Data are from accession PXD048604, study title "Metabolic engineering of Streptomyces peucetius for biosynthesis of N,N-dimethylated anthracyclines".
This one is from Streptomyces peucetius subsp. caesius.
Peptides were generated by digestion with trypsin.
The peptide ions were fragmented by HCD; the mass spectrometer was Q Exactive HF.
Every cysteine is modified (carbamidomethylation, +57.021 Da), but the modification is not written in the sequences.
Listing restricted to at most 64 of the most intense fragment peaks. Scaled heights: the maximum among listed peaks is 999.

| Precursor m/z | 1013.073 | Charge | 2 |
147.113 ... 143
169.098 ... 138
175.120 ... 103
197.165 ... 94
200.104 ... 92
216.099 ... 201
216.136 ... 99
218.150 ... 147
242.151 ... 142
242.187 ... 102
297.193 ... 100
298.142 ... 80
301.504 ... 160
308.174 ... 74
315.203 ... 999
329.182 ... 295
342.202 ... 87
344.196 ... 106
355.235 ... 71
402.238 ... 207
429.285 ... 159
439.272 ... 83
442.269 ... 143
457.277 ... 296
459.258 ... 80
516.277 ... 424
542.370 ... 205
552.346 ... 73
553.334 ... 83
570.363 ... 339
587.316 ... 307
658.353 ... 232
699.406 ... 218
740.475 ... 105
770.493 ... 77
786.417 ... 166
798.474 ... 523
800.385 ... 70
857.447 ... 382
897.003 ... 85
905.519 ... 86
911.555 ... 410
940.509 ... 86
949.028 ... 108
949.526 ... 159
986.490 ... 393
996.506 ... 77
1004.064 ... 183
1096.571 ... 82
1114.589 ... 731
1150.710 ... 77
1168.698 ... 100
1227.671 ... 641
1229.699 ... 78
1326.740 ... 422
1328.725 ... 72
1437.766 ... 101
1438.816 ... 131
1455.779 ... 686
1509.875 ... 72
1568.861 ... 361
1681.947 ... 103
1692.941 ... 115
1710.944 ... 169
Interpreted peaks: 147.113 = y1 | 218.150 = y2 | 315.203 = y3 | 402.238 = y4 | 459.258 = y5 | 516.277 = y6 | 587.316 = y7 | 658.353 = y8 | 786.417 = y9 | 857.447 = y10 | 986.490 = y11 | 1114.589 = y12 | 1227.671 = y13 | 1326.740 = y14 | 1455.779 = y15 | 1568.861 = y16 | 1681.947 = y17 | 905.519 = y18^2+ | 949.028 = y19^2+ | 216.136 = b2 | 344.196 = b3 | 457.277 = b4 | 570.363 = b5 | 699.406 = b6 | 798.474 = b7 | 911.555 = b8 | 1168.698 = b10 | 1438.816 = b13 | 1509.875 = b14 | 1710.944 = b17 | 297.193 = y3-18 | 1096.571 = y12-18 | 1437.766 = y15-18 | 897.003 = y18-17^2+ | 940.509 = y19-17^2+ | 439.272 = b4-18 | 552.346 = b5-18 | 553.334 = b5-17 | 1692.941 = b17-18 | 429.285 = a4 | 542.370 = a5 | 1004.064 = p-18^2+ | 169.098 = internal-PA | 200.104 = internal-AQ | 216.099 = internal-SQ | 242.151 = internal-QL | 242.187 = internal-IK | 329.182 = internal-SQL | 342.202 = internal-IEV | 355.235 = internal-QLI | 442.269 = internal-SQLI | 949.526 = y19^2+ iso1
Proposed peptides:
1) KSQLIEVIKEAQAAGGSPAK, probability 0.99
PTMs: none
Monoisotopic mass: 2024.1266 Da
Neutral mass: 2024.131 Da
Stretches of unproven order: none